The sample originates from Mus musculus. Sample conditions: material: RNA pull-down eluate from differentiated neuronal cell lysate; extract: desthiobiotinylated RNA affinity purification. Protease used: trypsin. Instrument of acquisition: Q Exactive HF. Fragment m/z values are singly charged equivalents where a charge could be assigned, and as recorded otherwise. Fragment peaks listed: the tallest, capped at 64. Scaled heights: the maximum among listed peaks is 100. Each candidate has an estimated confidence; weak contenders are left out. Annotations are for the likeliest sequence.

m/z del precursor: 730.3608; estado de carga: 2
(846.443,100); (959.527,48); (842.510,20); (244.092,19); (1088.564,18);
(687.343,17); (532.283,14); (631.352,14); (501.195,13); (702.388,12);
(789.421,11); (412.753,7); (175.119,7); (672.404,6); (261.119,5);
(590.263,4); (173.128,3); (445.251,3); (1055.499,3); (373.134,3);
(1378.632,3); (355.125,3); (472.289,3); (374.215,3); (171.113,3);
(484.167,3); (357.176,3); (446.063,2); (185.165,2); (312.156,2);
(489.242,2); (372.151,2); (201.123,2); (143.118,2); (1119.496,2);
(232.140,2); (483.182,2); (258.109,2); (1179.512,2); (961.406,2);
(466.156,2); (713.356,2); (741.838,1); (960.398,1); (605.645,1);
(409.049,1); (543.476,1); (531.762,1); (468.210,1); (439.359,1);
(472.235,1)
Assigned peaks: 175.12 (y1); 374.22 (y3); 445.25 (y4); 532.28 (y5); 631.35 (y6); 702.39 (y7); 789.42 (y8); 846.44 (y9); 959.53 (y10); 1088.56 (y11); 244.09 (b3); 372.15 (b4); 501.20 (b5); 355.13 (b4-17); 483.18 (b5-18); 484.17 (b5-17); 143.12 (internal IG-28); 171.11 (internal IG); 258.11 (internal QE); 373.13 (internal DQE)
Best candidate: GADQEIGSAVSAAQR
How sure: 99%
Competing matches: none found
Molecular formula: C58H98N20O24
Matched intensity: 73%
Bonds covered: 11 of 14
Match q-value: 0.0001
Species: Mus musculus
Residues the ladder does not order: G1-D3, A13-Q14